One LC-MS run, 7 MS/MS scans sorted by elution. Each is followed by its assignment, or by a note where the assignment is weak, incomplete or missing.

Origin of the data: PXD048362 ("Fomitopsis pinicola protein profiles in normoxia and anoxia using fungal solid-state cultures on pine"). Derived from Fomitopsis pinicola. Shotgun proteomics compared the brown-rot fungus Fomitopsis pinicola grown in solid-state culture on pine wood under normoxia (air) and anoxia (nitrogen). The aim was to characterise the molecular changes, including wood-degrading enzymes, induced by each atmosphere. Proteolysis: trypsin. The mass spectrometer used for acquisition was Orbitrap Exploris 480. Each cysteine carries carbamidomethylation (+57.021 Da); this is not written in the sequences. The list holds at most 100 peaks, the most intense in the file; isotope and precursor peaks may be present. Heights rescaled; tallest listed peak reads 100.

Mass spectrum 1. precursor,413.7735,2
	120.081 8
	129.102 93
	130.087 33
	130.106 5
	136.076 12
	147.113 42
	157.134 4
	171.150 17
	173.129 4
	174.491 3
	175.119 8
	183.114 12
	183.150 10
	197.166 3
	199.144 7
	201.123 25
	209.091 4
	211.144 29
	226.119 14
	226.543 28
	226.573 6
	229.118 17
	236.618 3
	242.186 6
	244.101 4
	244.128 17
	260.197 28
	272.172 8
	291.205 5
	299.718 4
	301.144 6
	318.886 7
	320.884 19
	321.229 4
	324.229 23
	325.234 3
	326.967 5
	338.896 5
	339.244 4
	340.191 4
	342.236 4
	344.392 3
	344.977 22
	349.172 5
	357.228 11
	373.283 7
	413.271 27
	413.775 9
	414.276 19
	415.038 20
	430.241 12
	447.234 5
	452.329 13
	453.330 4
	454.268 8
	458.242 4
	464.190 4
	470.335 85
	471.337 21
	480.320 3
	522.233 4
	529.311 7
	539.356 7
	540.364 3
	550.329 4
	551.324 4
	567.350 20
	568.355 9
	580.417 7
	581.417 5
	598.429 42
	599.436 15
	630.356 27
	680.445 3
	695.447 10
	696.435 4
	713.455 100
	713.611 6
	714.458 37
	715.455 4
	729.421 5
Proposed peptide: IDKPLLK
Conf.: 95%
Not ruled out: -
Matched peaks:
* 129.102 = y1-H2O
* 130.087 = y1-NH3
* 130.106 = y1-H2O M+1
* 147.113 = y1
* 183.150 = int(PL-CO)
* 201.123 = a2
* 211.144 = int(PL)
* 229.118 = b2
* 242.186 = y2-H2O
* 244.128 = int(DK)
* 260.197 = y2
* 291.205 = y5-NH3++
* 299.718 = y5++
* 324.229 = int(PLL)
* 325.234 = int(PLL) M+1
* 357.228 = y6++
* 373.283 = y3
* 413.775 = prec++
* 454.268 = b4
* 470.335 = y4
* 471.337 = y4 M+1
* 539.356 = a5
* 540.364 = a5 M+1
* 550.329 = b5-NH3
* 567.350 = b5
* 568.355 = b5 M+1
* 598.429 = y5
* 599.436 = y5 M+1
* 695.447 = y6-H2O
* 696.435 = y6-NH3
* 713.455 = y6
* 714.458 = y6 M+1
* 715.455 = y6 M+2

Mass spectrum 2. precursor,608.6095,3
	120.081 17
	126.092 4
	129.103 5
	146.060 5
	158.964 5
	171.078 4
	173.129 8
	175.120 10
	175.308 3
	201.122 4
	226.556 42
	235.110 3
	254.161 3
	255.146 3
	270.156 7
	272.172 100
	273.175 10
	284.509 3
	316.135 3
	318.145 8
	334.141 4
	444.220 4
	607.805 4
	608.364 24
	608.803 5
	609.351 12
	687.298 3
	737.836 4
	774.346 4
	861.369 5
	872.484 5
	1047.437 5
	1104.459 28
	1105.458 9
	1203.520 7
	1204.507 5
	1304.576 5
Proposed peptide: none found

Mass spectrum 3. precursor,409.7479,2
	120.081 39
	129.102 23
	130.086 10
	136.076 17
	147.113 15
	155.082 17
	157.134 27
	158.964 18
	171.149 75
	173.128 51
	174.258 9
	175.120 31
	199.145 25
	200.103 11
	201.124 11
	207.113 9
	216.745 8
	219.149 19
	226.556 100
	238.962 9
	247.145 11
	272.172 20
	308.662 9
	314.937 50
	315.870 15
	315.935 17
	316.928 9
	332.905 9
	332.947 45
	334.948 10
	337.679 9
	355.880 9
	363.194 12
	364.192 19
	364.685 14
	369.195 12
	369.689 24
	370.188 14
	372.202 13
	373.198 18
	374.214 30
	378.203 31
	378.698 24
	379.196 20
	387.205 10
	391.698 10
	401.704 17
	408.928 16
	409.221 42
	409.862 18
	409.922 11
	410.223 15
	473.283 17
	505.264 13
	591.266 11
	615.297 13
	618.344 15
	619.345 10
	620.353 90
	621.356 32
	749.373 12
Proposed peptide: not identified

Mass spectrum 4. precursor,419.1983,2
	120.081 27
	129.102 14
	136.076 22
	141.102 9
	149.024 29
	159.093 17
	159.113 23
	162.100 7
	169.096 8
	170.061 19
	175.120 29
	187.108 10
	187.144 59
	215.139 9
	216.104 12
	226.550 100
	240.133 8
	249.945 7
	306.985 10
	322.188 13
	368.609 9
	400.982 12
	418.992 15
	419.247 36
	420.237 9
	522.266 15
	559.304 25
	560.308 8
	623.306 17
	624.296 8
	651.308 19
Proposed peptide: not identified

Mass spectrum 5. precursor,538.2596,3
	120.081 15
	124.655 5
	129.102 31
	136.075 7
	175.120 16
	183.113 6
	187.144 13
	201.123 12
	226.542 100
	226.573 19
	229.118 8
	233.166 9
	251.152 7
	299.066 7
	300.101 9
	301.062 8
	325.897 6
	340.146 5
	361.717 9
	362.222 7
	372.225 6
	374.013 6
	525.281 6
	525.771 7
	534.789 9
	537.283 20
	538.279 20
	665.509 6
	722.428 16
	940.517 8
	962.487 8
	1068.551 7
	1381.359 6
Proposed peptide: unknown

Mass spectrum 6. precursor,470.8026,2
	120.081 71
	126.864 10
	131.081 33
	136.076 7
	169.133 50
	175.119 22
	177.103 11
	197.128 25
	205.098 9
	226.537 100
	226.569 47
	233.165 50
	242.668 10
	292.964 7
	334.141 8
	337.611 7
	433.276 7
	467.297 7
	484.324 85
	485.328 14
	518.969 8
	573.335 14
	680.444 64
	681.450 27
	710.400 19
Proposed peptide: FLPVPVIR
Conf.: 55%
Not ruled out: another sequence or form (45%)
Matched peaks:
* 120.081 = imm F
* 169.133 = int(PV-CO)
* 175.119 = y1
* 197.128 = int(PV)
* 233.165 = a2
* 242.668 = y4++
* 467.297 = y4-NH3
* 484.324 = y4
* 485.328 = y4 M+1
* 680.444 = y6
* 681.450 = y6 M+1

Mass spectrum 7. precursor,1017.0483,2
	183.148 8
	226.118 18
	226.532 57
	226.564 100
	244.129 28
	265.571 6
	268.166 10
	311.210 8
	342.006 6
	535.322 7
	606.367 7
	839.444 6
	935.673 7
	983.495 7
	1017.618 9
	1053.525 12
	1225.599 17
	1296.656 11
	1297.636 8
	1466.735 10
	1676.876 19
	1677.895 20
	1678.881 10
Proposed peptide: no peptide assigned